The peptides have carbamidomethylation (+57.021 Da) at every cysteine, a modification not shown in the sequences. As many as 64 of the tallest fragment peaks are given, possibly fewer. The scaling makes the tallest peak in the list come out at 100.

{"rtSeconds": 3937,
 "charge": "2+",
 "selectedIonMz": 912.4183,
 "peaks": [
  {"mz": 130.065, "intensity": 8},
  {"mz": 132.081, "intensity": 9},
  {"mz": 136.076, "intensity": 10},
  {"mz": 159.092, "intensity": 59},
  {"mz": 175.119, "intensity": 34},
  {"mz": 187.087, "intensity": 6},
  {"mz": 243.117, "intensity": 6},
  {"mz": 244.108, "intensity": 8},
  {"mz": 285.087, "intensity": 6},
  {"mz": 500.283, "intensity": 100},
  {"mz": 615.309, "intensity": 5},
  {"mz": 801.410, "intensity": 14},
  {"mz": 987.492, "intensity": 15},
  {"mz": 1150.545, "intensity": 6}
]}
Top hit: LGWDDSYWSVDPLDR
How sure: 90%
Elemental formula: C83H114N20O27; Share of listed intensity explained: 88%; Bond coverage: 6 of 14; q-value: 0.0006; Species: Equus caballus; Observed mass: 1822.822 Da; Peptide ends: one end was not made by the enzyme; Order not fixed by the main ion series: L1-S6, S9-V10, P12-D14
Peak assignments: 136.076 [imm(Y)], 159.092 [imm(W)], 175.119 [y1+], 244.108 [internal GW], 500.283 [y4+], 615.309 [y5+], 801.410 [y7+], 987.492 [y8+], 1150.545 [y9+]

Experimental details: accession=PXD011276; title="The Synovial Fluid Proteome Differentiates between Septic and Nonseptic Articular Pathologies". The analysed material came from Equus caballus. Recorded for this sample: material: synovial fluid; health: osteochondrosis; extract: ProteoMiner low-abundance protein enrichment, on-bead tryptic digest. Digestion enzyme: trypsin. The peptides were measured on Q Exactive.